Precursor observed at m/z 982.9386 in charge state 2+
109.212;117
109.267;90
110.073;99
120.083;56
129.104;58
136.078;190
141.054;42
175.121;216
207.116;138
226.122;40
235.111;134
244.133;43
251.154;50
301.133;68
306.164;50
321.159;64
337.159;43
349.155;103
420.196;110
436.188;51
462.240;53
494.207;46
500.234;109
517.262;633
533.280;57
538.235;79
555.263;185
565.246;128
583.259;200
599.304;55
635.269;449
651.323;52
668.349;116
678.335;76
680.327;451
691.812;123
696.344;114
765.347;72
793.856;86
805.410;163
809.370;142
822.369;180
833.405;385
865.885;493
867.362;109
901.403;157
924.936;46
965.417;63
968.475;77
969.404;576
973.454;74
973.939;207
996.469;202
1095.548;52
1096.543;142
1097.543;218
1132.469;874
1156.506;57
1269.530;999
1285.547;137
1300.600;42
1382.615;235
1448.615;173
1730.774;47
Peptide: YASGGFIHYC[Carbamidomethyl]EYPNMR
Estimated probability: 99%
Modifications: carbamidomethylation on C10; Chemical formula: C88H121N23O25S2; Calculated monoisotopic mass: 1963.8345 Da; Mass error: +14.3 ppm; Intensity explained: 84%; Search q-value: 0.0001; Neutral mass: 1963.863 Da; Order not fixed by the main ion series: P13-N14
Explained peaks:
109.212;117 = unknown
109.267;90 = unknown
110.073;99 = imm H
120.083;56 = imm F
129.104;58 = unknown
136.078;190 = imm Y
141.054;42 = unknown
175.121;216 = y1
207.116;138 = a2
226.122;40 = unknown
235.111;134 = b2
244.133;43 = unknown
251.154;50 = internal IH
301.133;68 = internal HY
306.164;50 = y2
321.159;64 = unknown
337.159;43 = unknown
349.155;103 = internal SGGF
420.196;110 = unknown
436.188;51 = b5
462.240;53 = unknown
494.207;46 = unknown
500.234;109 = y4-NH3
517.262;633 = y4
533.280;57 = unknown
538.235;79 = unknown
555.263;185 = a6
565.246;128 = b6-H2O
583.259;200 = b6
599.304;55 = unknown
635.269;449 = y9++
651.323;52 = unknown
668.349;116 = a7
678.335;76 = b7-H2O
680.327;451 = y5
691.812;123 = y10++
696.344;114 = b7
765.347;72 = y11++
793.856;86 = y12++
805.410;163 = a8
809.370;142 = y6
822.369;180 = y13++
833.405;385 = b8
865.885;493 = y14++
867.362;109 = unknown
901.403;157 = y15++
924.936;46 = unknown
965.417;63 = unknown
968.475;77 = a9
969.404;576 = y7
973.454;74 = unknown
973.939;207 = prec-H2O++
996.469;202 = b9
1095.548;52 = unknown
1096.543;142 = unknown
1097.543;218 = unknown
1132.469;874 = y8
1156.506;57 = b10
1269.530;999 = y9
1285.547;137 = b11
1300.600;42 = unknown
1382.615;235 = y10
1448.615;173 = b12
1730.774;47 = y14

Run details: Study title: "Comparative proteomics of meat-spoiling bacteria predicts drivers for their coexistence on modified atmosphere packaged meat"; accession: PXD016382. The sample: material: bacterial cells; medium: meat simulation medium; time: exponential growth phase. Protease for the digest: trypsin. Instrument: Q Exactive HF-X; fragmentation: HCD.